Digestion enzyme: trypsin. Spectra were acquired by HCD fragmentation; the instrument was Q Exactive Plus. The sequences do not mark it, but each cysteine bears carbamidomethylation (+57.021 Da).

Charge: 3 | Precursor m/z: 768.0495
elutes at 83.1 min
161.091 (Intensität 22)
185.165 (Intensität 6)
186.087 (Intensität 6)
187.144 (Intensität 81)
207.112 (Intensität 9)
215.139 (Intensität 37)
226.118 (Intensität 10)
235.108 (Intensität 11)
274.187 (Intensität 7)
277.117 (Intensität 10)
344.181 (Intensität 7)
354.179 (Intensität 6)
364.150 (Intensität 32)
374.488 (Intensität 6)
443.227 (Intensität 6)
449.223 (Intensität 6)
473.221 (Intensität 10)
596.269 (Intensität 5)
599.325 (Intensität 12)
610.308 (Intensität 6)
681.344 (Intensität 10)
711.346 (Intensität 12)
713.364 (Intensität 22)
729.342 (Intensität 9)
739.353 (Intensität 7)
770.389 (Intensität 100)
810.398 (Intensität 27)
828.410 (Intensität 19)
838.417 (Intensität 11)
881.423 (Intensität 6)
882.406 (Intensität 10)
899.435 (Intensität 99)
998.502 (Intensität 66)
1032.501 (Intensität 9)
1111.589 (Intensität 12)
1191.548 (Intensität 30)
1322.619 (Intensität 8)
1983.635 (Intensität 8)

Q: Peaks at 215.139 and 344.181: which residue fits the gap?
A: Taking the difference yields 129.042, in agreement with glutamate (E), residue mass 129.043.

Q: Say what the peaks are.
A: 161.091 (y2 +AA), 443.227 (y5 +GPQ), 599.325 (y6 +R), 713.364 (y7 +N), 770.389 (y8 +G), 899.435 (y9 +E), 998.502 (y10 +V), 1111.589 (y11 +I), 215.139 (b2 +TL), 344.181 (b3 +E), 473.221 (b4 +E), 729.342 (b7 +GQA), 828.410 (b8 +V), 1191.548 (b11 +SFE), 881.423 (y9-18), 882.406 (y9-17), 810.398 (b8-18), 187.144 (a2), 186.087 (GQ internal), 207.112 (SF-28 internal), 226.118 (PQ internal), 235.108 (SF internal), 277.117 (FE internal), 354.179 (GPQA internal), 364.150 (SFE internal)

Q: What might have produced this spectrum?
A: TLEEGQAVSFEIVEGNRGPQAA
Chance of being right: 99%

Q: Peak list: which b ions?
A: b2, b3, b4, b7, b8 and b11.